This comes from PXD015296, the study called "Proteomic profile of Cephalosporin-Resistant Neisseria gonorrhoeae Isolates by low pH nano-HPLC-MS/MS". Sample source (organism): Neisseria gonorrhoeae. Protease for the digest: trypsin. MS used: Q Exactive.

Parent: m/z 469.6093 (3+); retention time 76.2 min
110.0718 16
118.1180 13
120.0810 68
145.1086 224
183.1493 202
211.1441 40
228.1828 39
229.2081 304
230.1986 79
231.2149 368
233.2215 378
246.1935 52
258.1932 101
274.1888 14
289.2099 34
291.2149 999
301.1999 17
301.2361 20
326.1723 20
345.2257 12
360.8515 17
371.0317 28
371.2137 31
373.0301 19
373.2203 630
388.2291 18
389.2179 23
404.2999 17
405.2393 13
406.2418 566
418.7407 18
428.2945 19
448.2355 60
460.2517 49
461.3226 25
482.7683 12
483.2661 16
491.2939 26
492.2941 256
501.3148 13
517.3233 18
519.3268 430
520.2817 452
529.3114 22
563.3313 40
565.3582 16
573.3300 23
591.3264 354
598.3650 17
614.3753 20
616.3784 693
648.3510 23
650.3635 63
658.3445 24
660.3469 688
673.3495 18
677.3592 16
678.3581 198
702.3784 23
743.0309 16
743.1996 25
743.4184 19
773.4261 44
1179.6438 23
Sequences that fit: {"[iTRAQ4plex]-IDFASLPLDK[iTRAQ4plex]": "almost certain, 99%"}
Modifications: an iTRAQ 4-plex tag on the N-terminus and an iTRAQ 4-plex tag on K10
Elemental formula: C60[13C]6H107N13[15N]2O18
Monoisotopic mass: 1405.8061 Da
Intensity explained: 71%
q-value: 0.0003
Stretches of unproven order: F3-A4
Ion assignments: 291.2149 -> y1+, 616.3784 -> y4+, 660.3469 -> b5-H2O+, 373.2203 -> b2+, 406.2418 -> y2+, 519.3268 -> y3+, 591.3264 -> b4+, 492.2941 -> a3+, 145.1086 -> tag ion, 183.1493 -> int(LP-CO), 678.3581 -> b5+, 258.1932 -> b1+, 230.1986 -> a1+, 120.0810 -> imm. F, 650.3635 -> a5+, 773.4261 -> b6-H2O+, 563.3313 -> a4+, 211.1441 -> int(LP), 389.2179 -> y2-NH3+, 326.1723 -> int(PLD), 388.2291 -> y2-H2O+, 598.3650 -> y4-H2O+, 274.1888 -> y1-NH3+, 501.3148 -> y3-H2O+, 345.2257 -> a2+